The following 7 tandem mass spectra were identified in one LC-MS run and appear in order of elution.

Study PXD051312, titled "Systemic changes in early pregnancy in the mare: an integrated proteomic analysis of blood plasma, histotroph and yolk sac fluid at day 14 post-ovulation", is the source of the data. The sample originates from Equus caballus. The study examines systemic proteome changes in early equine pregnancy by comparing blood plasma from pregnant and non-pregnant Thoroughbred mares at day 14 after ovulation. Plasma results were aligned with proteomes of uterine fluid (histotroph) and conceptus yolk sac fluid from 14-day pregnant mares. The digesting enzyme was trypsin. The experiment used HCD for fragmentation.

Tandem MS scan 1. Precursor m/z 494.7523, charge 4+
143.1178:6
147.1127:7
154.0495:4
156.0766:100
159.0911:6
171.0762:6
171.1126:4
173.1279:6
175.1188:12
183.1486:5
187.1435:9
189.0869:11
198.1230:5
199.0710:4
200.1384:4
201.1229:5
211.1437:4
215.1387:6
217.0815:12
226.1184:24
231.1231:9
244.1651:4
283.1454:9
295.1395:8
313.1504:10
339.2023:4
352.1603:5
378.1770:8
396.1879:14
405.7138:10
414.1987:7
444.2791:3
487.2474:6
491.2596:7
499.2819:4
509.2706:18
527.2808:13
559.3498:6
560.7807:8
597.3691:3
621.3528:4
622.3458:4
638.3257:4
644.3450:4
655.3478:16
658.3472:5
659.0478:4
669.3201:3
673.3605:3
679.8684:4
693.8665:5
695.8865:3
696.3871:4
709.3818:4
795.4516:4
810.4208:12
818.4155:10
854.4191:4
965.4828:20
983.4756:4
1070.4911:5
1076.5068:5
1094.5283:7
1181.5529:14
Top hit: IPQSTLSEFYPRDSAKH (confidence 0.90)
Matched intensity: 41%; Residues whose order the peaks leave open: I1-P2, S4-T5, L6-E8, P11-K16
Annotation:
143.1178:6 (unknown)
147.1127:7 (unknown)
154.0495:4 (unknown)
156.0766:100 (y1)
159.0911:6 (unknown)
171.0762:6 (unknown)
171.1126:4 (unknown)
173.1279:6 (unknown)
175.1188:12 (unknown)
183.1486:5 (a2)
187.1435:9 (unknown)
189.0869:11 (unknown)
198.1230:5 (unknown)
199.0710:4 (unknown)
200.1384:4 (unknown)
201.1229:5 (unknown)
211.1437:4 (b2)
215.1387:6 (unknown)
217.0815:12 (unknown)
226.1184:24 (unknown)
231.1231:9 (unknown)
244.1651:4 (unknown)
283.1454:9 (unknown)
295.1395:8 (PQS-H2O internal)
313.1504:10 (PQS internal)
339.2023:4 (b3)
352.1603:5 (unknown)
378.1770:8 (unknown)
396.1879:14 (unknown)
405.7138:10 (y7 2+)
414.1987:7 (PQST internal)
444.2791:3 (unknown)
487.2474:6 (y8 2+)
491.2596:7 (unknown)
499.2819:4 (unknown)
509.2706:18 (b5-H2O)
527.2808:13 (b5)
559.3498:6 (unknown)
560.7807:8 (y9 2+)
597.3691:3 (unknown)
621.3528:4 (unknown)
622.3458:4 (unknown)
638.3257:4 (unknown)
644.3450:4 (unknown)
655.3478:16 (PRDSAK internal)
658.3472:5 (unknown)
659.0478:4 (unknown)
669.3201:3 (unknown)
673.3605:3 (unknown)
679.8684:4 (unknown)
693.8665:5 (unknown)
695.8865:3 (unknown)
696.3871:4 (unknown)
709.3818:4 (b7-H2O)
795.4516:4 (unknown)
810.4208:12 (y7)
818.4155:10 (unknown)
854.4191:4 (unknown)
965.4828:20 (unknown)
983.4756:4 (unknown)
1070.4911:5 (unknown)
1076.5068:5 (unknown)
1094.5283:7 (unknown)
1181.5529:14 (unknown)

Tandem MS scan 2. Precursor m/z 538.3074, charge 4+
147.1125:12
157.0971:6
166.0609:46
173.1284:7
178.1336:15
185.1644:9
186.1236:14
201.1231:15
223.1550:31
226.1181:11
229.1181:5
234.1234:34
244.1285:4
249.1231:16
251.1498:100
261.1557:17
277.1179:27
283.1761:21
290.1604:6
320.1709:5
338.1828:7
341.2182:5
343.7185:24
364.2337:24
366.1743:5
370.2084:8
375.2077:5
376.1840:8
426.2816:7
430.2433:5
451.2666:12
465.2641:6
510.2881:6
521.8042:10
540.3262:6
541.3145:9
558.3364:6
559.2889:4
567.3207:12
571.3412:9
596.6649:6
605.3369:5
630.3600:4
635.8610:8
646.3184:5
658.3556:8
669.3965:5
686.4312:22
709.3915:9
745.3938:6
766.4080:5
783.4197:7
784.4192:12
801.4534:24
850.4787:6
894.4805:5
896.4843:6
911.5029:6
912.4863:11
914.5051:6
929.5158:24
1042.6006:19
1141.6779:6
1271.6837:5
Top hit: IHLSPGKFEVLQDGRLVNK (confidence 0.99)
Matched intensity: 71%; Residues whose order the peaks leave open: I1-H2, P5-G6, G14-V17
Annotation:
147.1125:12 (y1)
157.0971:6 (unknown)
166.0609:46 (unknown)
173.1284:7 (LS-CO internal)
178.1336:15 (unknown)
185.1644:9 (unknown)
186.1236:14 (GK internal)
201.1231:15 (LS internal)
223.1550:31 (a2)
226.1181:11 (unknown)
229.1181:5 (EV internal)
234.1234:34 (unknown)
244.1285:4 (y2-NH3)
249.1231:16 (FE-CO internal)
251.1498:100 (b2)
261.1557:17 (y2)
277.1179:27 (FE internal)
283.1761:21 (PGK internal)
290.1604:6 (unknown)
320.1709:5 (HLS-H2O internal)
338.1828:7 (HLS internal)
341.2182:5 (VLQ internal)
343.7185:24 (y6 2+)
364.2337:24 (b3)
366.1743:5 (unknown)
370.2084:8 (b10 3+)
375.2077:5 (unknown)
376.1840:8 (FEV internal)
426.2816:7 (GRLV internal)
430.2433:5 (PGKF internal)
451.2666:12 (b4)
465.2641:6 (y8 2+)
510.2881:6 (unknown)
521.8042:10 (y9 2+)
540.3262:6 (unknown)
541.3145:9 (unknown)
558.3364:6 (unknown)
559.2889:4 (PGKFE internal)
567.3207:12 (y15 3+)
571.3412:9 (y10 2+)
596.6649:6 (unknown)
605.3369:5 (b6)
630.3600:4 (unknown)
635.8610:8 (y11 2+)
646.3184:5 (unknown)
658.3556:8 (PGKFEV internal)
669.3965:5 (unknown)
686.4312:22 (y6)
709.3915:9 (y12 2+)
745.3938:6 (unknown)
766.4080:5 (unknown)
783.4197:7 (unknown)
784.4192:12 (unknown)
801.4534:24 (y7)
850.4787:6 (y15 2+)
894.4805:5 (unknown)
896.4843:6 (unknown)
911.5029:6 (y8-H2O)
912.4863:11 (y8-NH3)
914.5051:6 (unknown)
929.5158:24 (y8)
1042.6006:19 (y9)
1141.6779:6 (y10)
1271.6837:5 (unknown)

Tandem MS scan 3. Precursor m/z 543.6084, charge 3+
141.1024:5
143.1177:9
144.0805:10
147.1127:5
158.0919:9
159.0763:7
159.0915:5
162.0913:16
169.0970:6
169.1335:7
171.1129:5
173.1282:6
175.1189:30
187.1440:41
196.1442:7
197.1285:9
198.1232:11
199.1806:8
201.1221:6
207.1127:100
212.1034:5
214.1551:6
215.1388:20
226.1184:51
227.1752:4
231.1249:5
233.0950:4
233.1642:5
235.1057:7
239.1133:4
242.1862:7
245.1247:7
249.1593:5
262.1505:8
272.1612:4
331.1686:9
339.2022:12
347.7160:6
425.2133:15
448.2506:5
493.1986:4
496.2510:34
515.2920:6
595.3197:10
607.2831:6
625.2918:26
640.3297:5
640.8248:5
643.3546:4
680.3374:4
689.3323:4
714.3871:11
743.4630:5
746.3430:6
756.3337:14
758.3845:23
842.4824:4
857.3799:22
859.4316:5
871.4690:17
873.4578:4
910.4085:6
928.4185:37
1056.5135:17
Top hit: SFPQLKATMEAYSR (confidence 0.99)
Matched intensity: 56%; Residues whose order the peaks leave open: S1-F2, P3-L5
Annotation:
141.1024:5 (unknown)
143.1177:9 (unknown)
144.0805:10 (unknown)
147.1127:5 (unknown)
158.0919:9 (y1-NH3)
159.0763:7 (unknown)
159.0915:5 (unknown)
162.0913:16 (unknown)
169.0970:6 (unknown)
169.1335:7 (unknown)
171.1129:5 (unknown)
173.1282:6 (unknown)
175.1189:30 (y1)
187.1440:41 (unknown)
196.1442:7 (unknown)
197.1285:9 (unknown)
198.1232:11 (PQ-CO internal)
199.1806:8 (unknown)
201.1221:6 (unknown)
207.1127:100 (a2)
212.1034:5 (unknown)
214.1551:6 (unknown)
215.1388:20 (unknown)
226.1184:51 (PQ internal)
227.1752:4 (unknown)
231.1249:5 (unknown)
233.0950:4 (TM internal)
233.1642:5 (unknown)
235.1057:7 (b2)
239.1133:4 (unknown)
242.1862:7 (LK internal)
245.1247:7 (y2-NH3)
249.1593:5 (unknown)
262.1505:8 (y2)
272.1612:4 (unknown)
331.1686:9 (unknown)
339.2022:12 (PQL internal)
347.7160:6 (unknown)
425.2133:15 (y3)
448.2506:5 (unknown)
493.1986:4 (unknown)
496.2510:34 (y4)
515.2920:6 (unknown)
595.3197:10 (unknown)
607.2831:6 (y5-H2O)
625.2918:26 (y5)
640.3297:5 (y11-H2O 2+)
640.8248:5 (unknown)
643.3546:4 (unknown)
680.3374:4 (unknown)
689.3323:4 (unknown)
714.3871:11 (unknown)
743.4630:5 (unknown)
746.3430:6 (unknown)
756.3337:14 (y6)
758.3845:23 (unknown)
842.4824:4 (unknown)
857.3799:22 (y7)
859.4316:5 (unknown)
871.4690:17 (unknown)
873.4578:4 (unknown)
910.4085:6 (y8-H2O)
928.4185:37 (y8)
1056.5135:17 (y9)

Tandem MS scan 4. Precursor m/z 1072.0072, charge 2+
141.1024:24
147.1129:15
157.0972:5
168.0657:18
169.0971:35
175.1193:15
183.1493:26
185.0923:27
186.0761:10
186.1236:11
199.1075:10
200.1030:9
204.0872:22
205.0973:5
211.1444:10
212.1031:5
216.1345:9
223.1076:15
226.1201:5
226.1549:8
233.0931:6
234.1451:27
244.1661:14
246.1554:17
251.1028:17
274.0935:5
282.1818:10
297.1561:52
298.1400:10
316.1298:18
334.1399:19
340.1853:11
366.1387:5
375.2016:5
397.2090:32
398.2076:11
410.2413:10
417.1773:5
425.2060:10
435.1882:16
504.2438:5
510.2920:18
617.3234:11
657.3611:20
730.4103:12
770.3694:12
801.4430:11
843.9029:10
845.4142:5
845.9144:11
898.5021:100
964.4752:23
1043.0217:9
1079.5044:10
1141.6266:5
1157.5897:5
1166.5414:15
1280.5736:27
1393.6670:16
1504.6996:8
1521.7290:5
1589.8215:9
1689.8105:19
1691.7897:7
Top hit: YSTTPAQLNSDGSYFLYSK via the M+1 peak (confidence 0.90)
Matched intensity: 41%; Residues whose order the peaks leave open: Y1-S2, P5-A6, G12-Y14
Annotation:
141.1024:24 (unknown)
147.1129:15 (y1)
157.0972:5 (unknown)
168.0657:18 (unknown)
169.0971:35 (unknown)
175.1193:15 (unknown)
183.1493:26 (unknown)
185.0923:27 (unknown)
186.0761:10 (unknown)
186.1236:11 (unknown)
199.1075:10 (unknown)
200.1030:9 (unknown)
204.0872:22 (unknown)
205.0973:5 (unknown)
211.1444:10 (unknown)
212.1031:5 (unknown)
216.1345:9 (y2-H2O)
223.1076:15 (a2)
226.1201:5 (unknown)
226.1549:8 (unknown)
233.0931:6 (b2-H2O)
234.1451:27 (y2)
244.1661:14 (unknown)
246.1554:17 (unknown)
251.1028:17 (b2)
274.0935:5 (unknown)
282.1818:10 (unknown)
297.1561:52 (PAQ internal)
298.1400:10 (unknown)
316.1298:18 (unknown)
334.1399:19 (b3-H2O)
340.1853:11 (unknown)
366.1387:5 (unknown)
375.2016:5 (unknown)
397.2090:32 (y3)
398.2076:11 (unknown)
410.2413:10 (PAQL internal)
417.1773:5 (unknown)
425.2060:10 (unknown)
435.1882:16 (b4-H2O)
504.2438:5 (unknown)
510.2920:18 (y4)
617.3234:11 (unknown)
657.3611:20 (y5)
730.4103:12 (unknown)
770.3694:12 (unknown)
801.4430:11 (unknown)
843.9029:10 (unknown)
845.4142:5 (y15 2+)
845.9144:11 (y15 2+ M+1)
898.5021:100 (unknown)
964.4752:23 (y8)
1043.0217:9 (unknown)
1079.5044:10 (y9)
1141.6266:5 (unknown)
1157.5897:5 (unknown)
1166.5414:15 (y10)
1280.5736:27 (y11)
1393.6670:16 (y12)
1504.6996:8 (y13-NH3)
1521.7290:5 (y13)
1589.8215:9 (unknown)
1689.8105:19 (y15)
1691.7897:7 (unknown)

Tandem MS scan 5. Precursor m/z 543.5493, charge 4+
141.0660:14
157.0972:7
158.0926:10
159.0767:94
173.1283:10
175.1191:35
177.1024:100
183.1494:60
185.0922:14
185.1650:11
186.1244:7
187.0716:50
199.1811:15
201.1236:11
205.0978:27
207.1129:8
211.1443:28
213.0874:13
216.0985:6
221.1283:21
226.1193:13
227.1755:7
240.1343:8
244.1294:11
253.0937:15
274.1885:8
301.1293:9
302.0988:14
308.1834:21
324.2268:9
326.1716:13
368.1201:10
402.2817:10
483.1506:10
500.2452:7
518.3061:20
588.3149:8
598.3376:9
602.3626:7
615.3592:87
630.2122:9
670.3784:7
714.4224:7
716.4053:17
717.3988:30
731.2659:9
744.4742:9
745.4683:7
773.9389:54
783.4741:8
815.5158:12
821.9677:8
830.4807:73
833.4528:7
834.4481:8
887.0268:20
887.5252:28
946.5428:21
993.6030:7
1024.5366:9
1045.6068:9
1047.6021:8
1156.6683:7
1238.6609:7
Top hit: DADPILISLREAYVPSKQR (confidence 0.99)
Matched intensity: 61%; Residues whose order the peaks leave open: D1-A2, S8-Y13, S16-Q18
Annotation:
141.0660:14 (unknown)
157.0972:7 (PS-CO internal)
158.0926:10 (y1-NH3)
159.0767:94 (a2)
173.1283:10 (IS-CO internal)
175.1191:35 (y1)
177.1024:100 (unknown)
183.1494:60 (PI-CO internal)
185.0922:14 (PS internal)
185.1650:11 (unknown)
186.1244:7 (unknown)
187.0716:50 (b2)
199.1811:15 (IL-CO internal)
201.1236:11 (IS internal)
205.0978:27 (unknown)
207.1129:8 (unknown)
211.1443:28 (PI internal)
213.0874:13 (DP internal)
216.0985:6 (unknown)
221.1283:21 (unknown)
226.1193:13 (unknown)
227.1755:7 (IL internal)
240.1343:8 (unknown)
244.1294:11 (unknown)
253.0937:15 (unknown)
274.1885:8 (unknown)
301.1293:9 (unknown)
302.0988:14 (b3)
308.1834:21 (y5 2+)
324.2268:9 (PIL internal)
326.1716:13 (DPI internal)
368.1201:10 (unknown)
402.2817:10 (unknown)
483.1506:10 (unknown)
500.2452:7 (unknown)
518.3061:20 (y4)
588.3149:8 (unknown)
598.3376:9 (y5-NH3)
602.3626:7 (unknown)
615.3592:87 (y5)
630.2122:9 (unknown)
670.3784:7 (unknown)
714.4224:7 (y6)
716.4053:17 (unknown)
717.3988:30 (y12 2+)
731.2659:9 (unknown)
744.4742:9 (unknown)
745.4683:7 (unknown)
773.9389:54 (y13 2+)
783.4741:8 (unknown)
815.5158:12 (unknown)
821.9677:8 (y14-NH3 2+)
830.4807:73 (y14 2+)
833.4528:7 (unknown)
834.4481:8 (unknown)
887.0268:20 (y15 2+)
887.5252:28 (y15 2+ M+1)
946.5428:21 (unknown)
993.6030:7 (unknown)
1024.5366:9 (unknown)
1045.6068:9 (unknown)
1047.6021:8 (unknown)
1156.6683:7 (unknown)
1238.6609:7 (unknown)
Probably mixed in: NATNVEQSFMTMAAEIKKR [z=4] - 500.2452 is b5, 744.4742 is y6, 815.5158 is y7, 1047.6021 is y9

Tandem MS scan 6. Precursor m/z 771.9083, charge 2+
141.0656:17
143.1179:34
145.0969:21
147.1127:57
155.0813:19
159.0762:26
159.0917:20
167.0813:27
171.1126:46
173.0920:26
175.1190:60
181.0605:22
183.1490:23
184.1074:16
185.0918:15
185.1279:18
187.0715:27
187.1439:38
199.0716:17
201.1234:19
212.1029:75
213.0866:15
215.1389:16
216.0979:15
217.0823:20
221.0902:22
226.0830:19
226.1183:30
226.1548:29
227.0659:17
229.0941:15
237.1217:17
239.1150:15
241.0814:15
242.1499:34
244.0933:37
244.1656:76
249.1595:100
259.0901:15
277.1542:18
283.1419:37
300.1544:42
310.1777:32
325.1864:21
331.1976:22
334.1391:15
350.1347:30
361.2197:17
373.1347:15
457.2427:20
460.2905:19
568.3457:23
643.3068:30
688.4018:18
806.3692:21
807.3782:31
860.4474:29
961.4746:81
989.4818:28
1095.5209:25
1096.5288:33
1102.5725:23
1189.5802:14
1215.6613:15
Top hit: GNGVLLEGDLVDVSR (confidence 0.90)
Matched intensity: 11%; Residues whose order the peaks leave open: G1-G3, G8-D9, L10-D12, V13-S14
Annotation:
141.0656:17 (unknown)
143.1179:34 (unknown)
145.0969:21 (unknown)
147.1127:57 (unknown)
155.0813:19 (unknown)
159.0762:26 (unknown)
159.0917:20 (unknown)
167.0813:27 (unknown)
171.1126:46 (unknown)
173.0920:26 (unknown)
175.1190:60 (y1)
181.0605:22 (unknown)
183.1490:23 (unknown)
184.1074:16 (unknown)
185.0918:15 (unknown)
185.1279:18 (unknown)
187.0715:27 (unknown)
187.1439:38 (unknown)
199.0716:17 (unknown)
201.1234:19 (unknown)
212.1029:75 (unknown)
213.0866:15 (unknown)
215.1389:16 (unknown)
216.0979:15 (unknown)
217.0823:20 (unknown)
221.0902:22 (unknown)
226.0830:19 (unknown)
226.1183:30 (unknown)
226.1548:29 (unknown)
227.0659:17 (unknown)
229.0941:15 (b3)
237.1217:17 (unknown)
239.1150:15 (unknown)
241.0814:15 (unknown)
242.1499:34 (unknown)
244.0933:37 (unknown)
244.1656:76 (unknown)
249.1595:100 (unknown)
259.0901:15 (unknown)
277.1542:18 (unknown)
283.1419:37 (unknown)
300.1544:42 (unknown)
310.1777:32 (unknown)
325.1864:21 (unknown)
331.1976:22 (unknown)
334.1391:15 (unknown)
350.1347:30 (unknown)
361.2197:17 (y3)
373.1347:15 (unknown)
457.2427:20 (unknown)
460.2905:19 (unknown)
568.3457:23 (unknown)
643.3068:30 (unknown)
688.4018:18 (y6)
806.3692:21 (unknown)
807.3782:31 (unknown)
860.4474:29 (y8)
961.4746:81 (unknown)
989.4818:28 (y9)
1095.5209:25 (unknown)
1096.5288:33 (unknown)
1102.5725:23 (y10)
1189.5802:14 (unknown)
1215.6613:15 (y11)

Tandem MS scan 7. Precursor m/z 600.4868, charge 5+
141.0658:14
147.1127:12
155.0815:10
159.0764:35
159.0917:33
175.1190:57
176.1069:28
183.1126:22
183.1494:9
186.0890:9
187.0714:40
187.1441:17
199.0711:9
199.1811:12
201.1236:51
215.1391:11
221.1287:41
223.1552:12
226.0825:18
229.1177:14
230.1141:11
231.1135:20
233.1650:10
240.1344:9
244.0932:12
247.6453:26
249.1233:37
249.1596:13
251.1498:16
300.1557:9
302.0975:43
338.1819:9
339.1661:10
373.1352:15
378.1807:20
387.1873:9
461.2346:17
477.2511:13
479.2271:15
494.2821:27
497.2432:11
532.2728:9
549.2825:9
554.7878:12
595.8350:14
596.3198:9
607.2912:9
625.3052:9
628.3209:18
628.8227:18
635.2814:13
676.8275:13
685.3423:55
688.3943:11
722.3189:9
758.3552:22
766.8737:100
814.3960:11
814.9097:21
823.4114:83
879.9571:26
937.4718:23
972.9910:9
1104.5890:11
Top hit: FTFTQNEADADILYNFSHFKDYRR (confidence 0.99)
Matched intensity: 70%; Residues whose order the peaks leave open: F1-T2, F3-T4, Q5-D9, S17-D21, Y22-R23
Annotation:
141.0658:14 (unknown)
147.1127:12 (unknown)
155.0815:10 (unknown)
159.0764:35 (AD-CO internal)
159.0917:33 (unknown)
175.1190:57 (y1)
176.1069:28 (unknown)
183.1126:22 (unknown)
183.1494:9 (unknown)
186.0890:9 (unknown)
187.0714:40 (AD internal)
187.1441:17 (unknown)
199.0711:9 (unknown)
199.1811:12 (unknown)
201.1236:51 (DI-CO internal)
215.1391:11 (unknown)
221.1287:41 (a2)
223.1552:12 (unknown)
226.0825:18 (NE-H2O internal)
229.1177:14 (DI internal)
230.1141:11 (TQ internal)
231.1135:20 (b2-H2O)
233.1650:10 (unknown)
240.1344:9 (unknown)
244.0932:12 (NE internal)
247.6453:26 (y3 2+)
249.1233:37 (b2)
249.1596:13 (unknown)
251.1498:16 (unknown)
300.1557:9 (ADI internal)
302.0975:43 (DAD internal)
338.1819:9 (unknown)
339.1661:10 (unknown)
373.1352:15 (ADAD internal)
378.1807:20 (b3-H2O)
387.1873:9 (unknown)
461.2346:17 (unknown)
477.2511:13 (unknown)
479.2271:15 (b4-H2O)
494.2821:27 (y3)
497.2432:11 (b4)
532.2728:9 (unknown)
549.2825:9 (y12 3+)
554.7878:12 (y8 2+)
595.8350:14 (unknown)
596.3198:9 (unknown)
607.2912:9 (b5-H2O)
625.3052:9 (unknown)
628.3209:18 (y9 2+)
628.8227:18 (y9 2+ M+1)
635.2814:13 (unknown)
676.8275:13 (y10-NH3 2+)
685.3423:55 (y10 2+)
688.3943:11 (unknown)
722.3189:9 (b6-NH3)
758.3552:22 (y11-NH3 2+)
766.8737:100 (y11 2+)
814.3960:11 (unknown)
814.9097:21 (y12-NH3 2+)
823.4114:83 (y12 2+)
879.9571:26 (y13 2+)
937.4718:23 (y14 2+)
972.9910:9 (y15 2+)
1104.5890:11 (unknown)